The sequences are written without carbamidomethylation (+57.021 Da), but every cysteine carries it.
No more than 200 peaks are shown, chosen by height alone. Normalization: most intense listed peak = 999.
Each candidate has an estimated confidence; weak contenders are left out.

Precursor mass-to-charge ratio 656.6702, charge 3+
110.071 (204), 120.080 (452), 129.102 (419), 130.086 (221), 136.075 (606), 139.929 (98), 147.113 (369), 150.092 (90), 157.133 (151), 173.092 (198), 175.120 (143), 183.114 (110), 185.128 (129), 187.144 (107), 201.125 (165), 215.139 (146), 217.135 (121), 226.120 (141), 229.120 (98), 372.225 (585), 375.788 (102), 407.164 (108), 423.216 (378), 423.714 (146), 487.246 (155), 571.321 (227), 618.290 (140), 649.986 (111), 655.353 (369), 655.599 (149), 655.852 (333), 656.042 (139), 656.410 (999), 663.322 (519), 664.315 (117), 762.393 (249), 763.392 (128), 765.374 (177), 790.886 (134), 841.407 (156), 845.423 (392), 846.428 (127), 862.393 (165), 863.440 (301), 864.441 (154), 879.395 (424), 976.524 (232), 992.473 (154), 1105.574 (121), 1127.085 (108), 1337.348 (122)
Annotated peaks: y1 147.113, y3 372.225, y4 487.246, y5 618.290, y7 879.395, y9 1105.574, b6 663.322, b7 762.393, b8 863.440, b9 976.524, y1-H2O 129.102, y1-NH3 130.086, b8-H2O 845.423, b8-H2O²⁺ 423.216, int VT-H2O 183.114, int TL-CO 187.144, int VT 201.125, int TL 215.139, int PQ 226.120, F immonium 120.080, Y immonium 136.075, b7 13C 763.392, b8-H2O 13C 846.428, b8 13C 864.441
Best candidate: SRAAYNVTLLNFMDPQK
Match probability: 0.99
Elemental formula: C87H138N24O26S | Calculated mass: 1966.9935 Da | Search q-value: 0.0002 | Stretches of unproven order: S1-N6, N11-F12, P15-Q16

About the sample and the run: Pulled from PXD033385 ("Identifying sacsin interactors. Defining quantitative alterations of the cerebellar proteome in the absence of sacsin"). The study covers Homo sapiens and Mus musculus. Sample conditions: strain: C57BL/6; material: cerebellum; genotype: wild type; extract: whole tissue lysate (8 M urea); method: Orbitrap Exploris 480. The enzyme used for digestion was trypsin. The data were collected using HCD fragmentation.